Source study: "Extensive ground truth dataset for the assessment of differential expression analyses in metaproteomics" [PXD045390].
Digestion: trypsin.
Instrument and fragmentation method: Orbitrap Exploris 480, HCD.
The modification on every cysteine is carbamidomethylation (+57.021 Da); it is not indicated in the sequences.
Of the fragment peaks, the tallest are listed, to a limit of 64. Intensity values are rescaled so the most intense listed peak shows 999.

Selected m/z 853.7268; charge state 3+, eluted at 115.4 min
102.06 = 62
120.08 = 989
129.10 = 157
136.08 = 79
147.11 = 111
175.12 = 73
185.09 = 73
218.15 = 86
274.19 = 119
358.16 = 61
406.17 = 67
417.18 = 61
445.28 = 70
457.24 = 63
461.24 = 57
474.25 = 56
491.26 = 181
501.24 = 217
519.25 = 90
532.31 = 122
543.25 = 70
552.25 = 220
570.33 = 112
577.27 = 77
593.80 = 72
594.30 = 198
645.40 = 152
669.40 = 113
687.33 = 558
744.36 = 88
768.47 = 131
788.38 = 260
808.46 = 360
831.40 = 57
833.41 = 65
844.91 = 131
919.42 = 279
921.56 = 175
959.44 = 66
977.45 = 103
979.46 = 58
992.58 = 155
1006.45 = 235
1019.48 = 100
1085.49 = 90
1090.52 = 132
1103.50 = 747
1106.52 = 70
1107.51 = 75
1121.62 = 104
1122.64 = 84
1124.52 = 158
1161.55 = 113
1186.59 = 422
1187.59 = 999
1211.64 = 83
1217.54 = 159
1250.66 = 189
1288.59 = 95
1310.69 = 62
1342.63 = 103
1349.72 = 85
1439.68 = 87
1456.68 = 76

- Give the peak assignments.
  102.06: imm. E | 120.08: b2-H2O^2+ | 129.10: y1-H2O | 147.11: y1 | 185.09: b3-NH3^2+ | 417.18: int PSMT | 461.24: y4 | 543.25: y10-H2O^2+ | 552.25: y10^2+ | 687.33: y6 | 744.36: b6-NH3 | 788.38: y7 | 831.40: b7-NH3 | 919.42: y8 | 959.44: b8-H2O | 977.45: b8 | 1006.45: y9 | 1085.49: y10-H2O | 1103.50: y10 | 1106.52: b9-H2O | 1107.51: b19^2+ | 1124.52: b9 | 1217.54: y11 | 1288.59: y12 | 1342.63: b11 | 1456.68: b12

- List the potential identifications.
  QKEDLFSEFFANPSMTPEDAQK
Conf.: near certain
Likely co-fragmented peptide: NKDVIVVGGGNSAVEEALYLSNIAK/3 at m/z 854.13, with 218.15: y2 | 445.28: y4 | 457.24: b4 | 532.31: y5 | 570.33: b5 | 645.40: y6 | 768.47: b7 | 808.46: y7 | 992.58: y9 | 1121.62: y10 | 1211.64: b13 | 1250.66: y11